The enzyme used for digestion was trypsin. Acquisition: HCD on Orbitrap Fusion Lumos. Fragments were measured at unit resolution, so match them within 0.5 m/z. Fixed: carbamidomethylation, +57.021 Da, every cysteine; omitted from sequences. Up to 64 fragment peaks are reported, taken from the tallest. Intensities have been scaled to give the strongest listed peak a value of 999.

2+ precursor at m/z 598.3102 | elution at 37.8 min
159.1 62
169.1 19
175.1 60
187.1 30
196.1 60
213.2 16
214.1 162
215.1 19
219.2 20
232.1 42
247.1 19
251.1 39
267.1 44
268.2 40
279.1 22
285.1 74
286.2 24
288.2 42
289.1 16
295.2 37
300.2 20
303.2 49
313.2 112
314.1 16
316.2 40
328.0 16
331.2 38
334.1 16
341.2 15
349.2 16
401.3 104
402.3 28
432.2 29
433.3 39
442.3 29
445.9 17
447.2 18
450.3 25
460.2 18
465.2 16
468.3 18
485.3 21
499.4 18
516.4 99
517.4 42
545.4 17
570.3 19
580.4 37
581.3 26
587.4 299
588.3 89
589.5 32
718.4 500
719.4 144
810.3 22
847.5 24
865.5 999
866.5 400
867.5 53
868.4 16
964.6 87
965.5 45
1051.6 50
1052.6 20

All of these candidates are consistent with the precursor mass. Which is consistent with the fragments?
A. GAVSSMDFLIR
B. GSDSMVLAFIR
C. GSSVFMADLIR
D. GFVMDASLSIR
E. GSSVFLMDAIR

C, namely GSSVFMADLIR. b and y ions matched to peaks: 4 for A, 4 for B, 12 for C, 2 for D and 10 for E.

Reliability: 0.99
Identified fragments:
865.5 y7
718.4 y6
866.5 y7+i
587.4 y5
214.1 b3-H2O
719.4 y6+i
313.2 b4-H2O
401.3 y3
516.4 y4
588.3 y5+i
964.6 y8
175.1 y1
1051.6 y9
303.2 a4
965.5 y8+i
288.2 y2
517.4 y4+i
232.1 b3
433.3 y7^2
331.2 b4
402.3 y3+i
450.3 a5
847.5 y7-H2O
1052.6 y9+i